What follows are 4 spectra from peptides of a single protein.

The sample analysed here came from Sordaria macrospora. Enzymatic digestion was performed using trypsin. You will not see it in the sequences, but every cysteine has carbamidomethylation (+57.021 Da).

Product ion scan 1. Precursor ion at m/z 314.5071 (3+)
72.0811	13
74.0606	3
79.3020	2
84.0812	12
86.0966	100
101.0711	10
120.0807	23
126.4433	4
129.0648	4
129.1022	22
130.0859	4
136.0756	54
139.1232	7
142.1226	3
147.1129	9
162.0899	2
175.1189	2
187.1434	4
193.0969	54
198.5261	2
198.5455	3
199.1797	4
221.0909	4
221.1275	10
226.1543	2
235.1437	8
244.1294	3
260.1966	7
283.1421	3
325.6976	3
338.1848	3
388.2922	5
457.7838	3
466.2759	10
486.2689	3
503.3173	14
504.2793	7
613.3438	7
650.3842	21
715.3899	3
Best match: AGYFDKLK (very high)
Annotated peaks: 147.1129 y1; 74.0606 y1++; 260.1966 y2; 388.2922 y3; 503.3173 y4; 650.3842 y5; 325.6976 y5++; 129.0648 b2; 129.1022 y1-H2O; 130.0859 y1-NH3; 101.0711 a2; 193.0969 GY-CO internal; 221.0909 GY internal; 244.1294 DK internal; 504.2793 FDKL internal; 84.0812 imm K-NH3; 86.0966 imm L/I; 120.0807 imm F; 136.0756 imm Y

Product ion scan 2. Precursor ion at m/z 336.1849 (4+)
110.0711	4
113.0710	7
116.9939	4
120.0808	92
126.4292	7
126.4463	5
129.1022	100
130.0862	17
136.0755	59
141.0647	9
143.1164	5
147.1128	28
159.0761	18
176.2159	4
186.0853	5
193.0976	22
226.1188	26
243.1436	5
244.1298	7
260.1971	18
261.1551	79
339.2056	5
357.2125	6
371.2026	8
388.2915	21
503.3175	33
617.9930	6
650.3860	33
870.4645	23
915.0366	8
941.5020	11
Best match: SANKAGYFDKLK (very high)
Annotated peaks: 147.1128 y1; 260.1971 y2; 388.2915 y3; 503.3175 y4; 650.3860 y5; 870.4645 y7; 941.5020 y8; 159.0761 b2; 129.1022 y1-H2O; 130.0862 y1-NH3; 141.0647 b2-H2O; 186.0853 AN internal; 243.1436 NK internal; 244.1298 DK internal; 357.2125 DKL internal; 371.2026 NKAG internal; 120.0808 imm F; 136.0755 imm Y

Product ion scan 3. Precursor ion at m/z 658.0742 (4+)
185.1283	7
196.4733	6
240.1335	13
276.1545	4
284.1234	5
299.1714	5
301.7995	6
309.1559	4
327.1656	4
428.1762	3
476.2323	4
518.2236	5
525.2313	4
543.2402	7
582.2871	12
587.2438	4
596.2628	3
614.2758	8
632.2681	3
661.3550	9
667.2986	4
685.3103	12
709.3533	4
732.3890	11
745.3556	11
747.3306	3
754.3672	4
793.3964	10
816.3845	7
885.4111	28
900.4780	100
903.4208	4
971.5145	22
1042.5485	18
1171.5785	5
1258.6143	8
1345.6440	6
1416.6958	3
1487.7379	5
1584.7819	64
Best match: IANPDAYASAAPAASSEAAPAAGKAEEK (very high)
Annotated peaks: 276.1545 y2; 476.2323 y4; 661.3550 y6; 732.3890 y7; 900.4780 y9; 971.5145 y10; 1042.5485 y11; 1258.6143 y13; 1345.6440 y14; 1416.6958 y15; 1487.7379 y16; 1584.7819 y17; 185.1283 b2; 299.1714 b3; 582.2871 b6; 745.3556 b7; 816.3845 b8; 903.4208 b9; 885.4111 b9-H2O; 240.1335 AAP internal; 284.1234 PDA internal; 327.1656 SAAP internal; 518.2236 PDAYA internal; 543.2402 PAASSE internal

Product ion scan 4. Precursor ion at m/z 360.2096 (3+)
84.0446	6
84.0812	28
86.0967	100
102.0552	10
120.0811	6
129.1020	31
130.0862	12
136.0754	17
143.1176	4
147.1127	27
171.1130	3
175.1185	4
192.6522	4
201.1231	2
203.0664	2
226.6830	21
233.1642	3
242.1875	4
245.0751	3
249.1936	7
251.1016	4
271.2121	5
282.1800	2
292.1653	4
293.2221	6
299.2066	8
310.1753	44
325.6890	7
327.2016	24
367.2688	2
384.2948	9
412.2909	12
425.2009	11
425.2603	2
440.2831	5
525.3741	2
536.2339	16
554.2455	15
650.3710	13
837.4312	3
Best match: LKGLLEDYK (very high)
Annotated peaks: 147.1127 y1; 310.1753 y2; 425.2009 y3; 554.2455 y4; 837.4312 y7; 242.1875 b2; 299.2066 b3; 412.2909 b4; 525.3741 b5; 129.1020 y1-H2O; 130.0862 y1-NH3; 292.1653 y2-H2O; 536.2339 y4-H2O; 282.1800 b3-NH3; 271.2121 a3; 384.2948 a4; 143.1176 GL-CO internal; 171.1130 GL internal; 245.0751 ED internal; 84.0446 imm E-H2O; 84.0812 imm K-NH3; 86.0967 imm L/I; 102.0552 imm E; 136.0754 imm Y

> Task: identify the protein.
60S acidic ribosomal protein P0 (SMACR_00356, A0A8S8ZQ76).

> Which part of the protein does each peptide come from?
SANKAGYFDKLK (5-16), AGYFDKLK (9-16), LKGLLEDYK (15-23), IANPDAYASAAPAASSEAAPAAGKAEEK (267-294).

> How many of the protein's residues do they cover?
15% coverage, from 47 of 313 residues.